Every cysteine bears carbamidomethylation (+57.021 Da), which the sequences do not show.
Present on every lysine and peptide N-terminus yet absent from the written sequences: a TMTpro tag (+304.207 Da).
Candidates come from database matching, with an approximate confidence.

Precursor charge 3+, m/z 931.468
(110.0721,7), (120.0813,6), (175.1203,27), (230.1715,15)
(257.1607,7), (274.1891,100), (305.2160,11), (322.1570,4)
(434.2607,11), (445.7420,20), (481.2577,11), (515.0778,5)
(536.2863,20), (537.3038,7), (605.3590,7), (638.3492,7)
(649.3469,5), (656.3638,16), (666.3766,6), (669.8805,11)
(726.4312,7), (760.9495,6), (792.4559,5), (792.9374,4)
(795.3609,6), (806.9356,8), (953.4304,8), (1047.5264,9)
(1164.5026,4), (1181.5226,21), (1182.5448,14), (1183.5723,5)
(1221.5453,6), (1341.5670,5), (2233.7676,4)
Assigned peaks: 175.1203 y1 +R, 274.1891 y2 +V, 536.2863 y4 +FD, 795.3609 y7 +GSD, 953.4304 y9 +GT, 1181.5226 y11 +PM, 1341.5670 y12 +C, 434.2607 b1 +E, 649.3469 b3 +TN, 605.3590 b5++ +KQ, 669.8805 b6++ +E, 726.4312 b7++ +L, 257.1607 y2-NH3, 1164.5026 y11-NH3, 120.0813 F immonium, 305.2160 intact tag
Candidates, best first:
#1 ETNKQELCPMGTGSDFDVR	0.99
Chemical formula: C105[13C]14H192N28[15N]4O40S2; Calculated mass: 2791.3766 Da; Share of listed intensity explained: 62%; Protein match: SLIT and NTRK-like protein 4 (Slitrk4, Q810B8); Taxon: Mus musculus; Precursor neutral mass: 2791.382 Da

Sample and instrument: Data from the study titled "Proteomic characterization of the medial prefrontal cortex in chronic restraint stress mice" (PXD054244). The sample was obtained from Mus musculus. Sample conditions: material: medial prefrontal cortex. The digesting enzyme was trypsin. Acquired on Orbitrap Fusion Lumos.